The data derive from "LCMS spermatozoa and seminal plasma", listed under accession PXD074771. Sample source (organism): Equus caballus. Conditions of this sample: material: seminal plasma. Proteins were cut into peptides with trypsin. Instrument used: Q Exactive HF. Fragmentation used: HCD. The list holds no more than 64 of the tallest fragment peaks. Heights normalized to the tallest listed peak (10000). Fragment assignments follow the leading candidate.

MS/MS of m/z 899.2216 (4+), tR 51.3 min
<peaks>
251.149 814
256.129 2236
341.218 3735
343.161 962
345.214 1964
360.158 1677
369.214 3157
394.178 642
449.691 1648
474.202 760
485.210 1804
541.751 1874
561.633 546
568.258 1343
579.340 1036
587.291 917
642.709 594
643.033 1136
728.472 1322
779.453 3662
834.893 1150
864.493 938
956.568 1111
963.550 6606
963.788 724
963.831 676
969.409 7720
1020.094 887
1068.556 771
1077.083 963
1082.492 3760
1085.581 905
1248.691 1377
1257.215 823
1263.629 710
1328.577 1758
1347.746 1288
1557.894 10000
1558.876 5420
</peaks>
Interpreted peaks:
345.214 → y3
728.472 → y7
956.568 → y9
1248.691 → y11
1347.746 → y12
1557.894 → y14
779.453 → y14++
864.493 → y16++
963.550 → y18++
642.709 → y18+++
1020.094 → y19++
251.149 → b2
568.258 → b5
449.691 → b8++
969.409 → b9
485.210 → b9++
1082.492 → b10
541.751 → b10++
1328.577 → b12
834.893 → b15++
256.129 → internal PTG
341.218 → internal LNL
343.161 → internal DLN
360.158 → internal IMD
369.214 → internal LPTG
474.202 → internal MDLN
Ranking:
1. HLEGMSDQAIMDLNLPTGIPIVYELDAALKPTK (confidence 0.90)
Mods: none
Chemical formula: C160H261N39O50S2
Precursor error: +1.4 ppm
Intensity explained: 81%
Backbone bonds with an ion: 15 of 32
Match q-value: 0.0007
Protein match: Phosphoglycerate mutase (PGAM2, A0A9L0SBP2)
Position in protein: 196-228
Observed mass: 3592.857 Da